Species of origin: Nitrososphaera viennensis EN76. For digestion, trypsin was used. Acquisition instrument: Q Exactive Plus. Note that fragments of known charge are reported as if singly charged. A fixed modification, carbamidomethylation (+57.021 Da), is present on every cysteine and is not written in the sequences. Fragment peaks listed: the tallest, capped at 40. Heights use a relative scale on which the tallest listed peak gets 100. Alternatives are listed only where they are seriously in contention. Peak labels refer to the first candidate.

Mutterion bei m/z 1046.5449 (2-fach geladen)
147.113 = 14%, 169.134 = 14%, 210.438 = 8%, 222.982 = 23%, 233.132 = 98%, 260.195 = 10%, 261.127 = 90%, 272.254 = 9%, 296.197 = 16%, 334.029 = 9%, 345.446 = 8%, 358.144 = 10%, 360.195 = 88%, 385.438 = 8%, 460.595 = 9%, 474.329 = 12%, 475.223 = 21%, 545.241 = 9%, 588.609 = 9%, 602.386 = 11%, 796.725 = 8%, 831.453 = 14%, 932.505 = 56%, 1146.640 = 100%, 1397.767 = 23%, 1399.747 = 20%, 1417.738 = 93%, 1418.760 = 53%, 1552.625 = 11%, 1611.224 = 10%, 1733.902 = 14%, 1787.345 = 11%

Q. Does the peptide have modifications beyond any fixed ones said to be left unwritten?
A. Yes. What should be reported: oxidation on M1.

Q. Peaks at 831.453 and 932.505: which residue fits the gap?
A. Peak-to-peak difference 101.052; matches threonine (T), residue mass 101.048.

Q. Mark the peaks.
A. 147.113 (y1 +K), 260.195 (y2 +L), 474.329 (y4 +TI), 602.386 (y6 +GA), 831.453 (y8 +ND), 932.505 (y9 +T), 1146.640 (y11 +TI), 1417.738 (y14 +GDV), 261.127 (b2 +M[Oxidation]L), 360.195 (b3 +V), 475.223 (b4 +D), 1399.747 (y14-H2O), 296.197 (b3-CH4SO), 233.132 (a2)

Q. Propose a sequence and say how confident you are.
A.
- M[Oxidation]LVDSLGDVTITNDGATILK 0.99

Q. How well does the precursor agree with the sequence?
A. The error is -0.8 ppm, given a calculated m/z of 1046.5457.

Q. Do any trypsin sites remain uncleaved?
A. Count: 0.

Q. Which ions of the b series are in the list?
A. b2, b3 and b4.

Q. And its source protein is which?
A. Archaeal thermosome (thsA, A0A060HVX6), residues 55 to 74 (other genes whose proteins hold it: 2).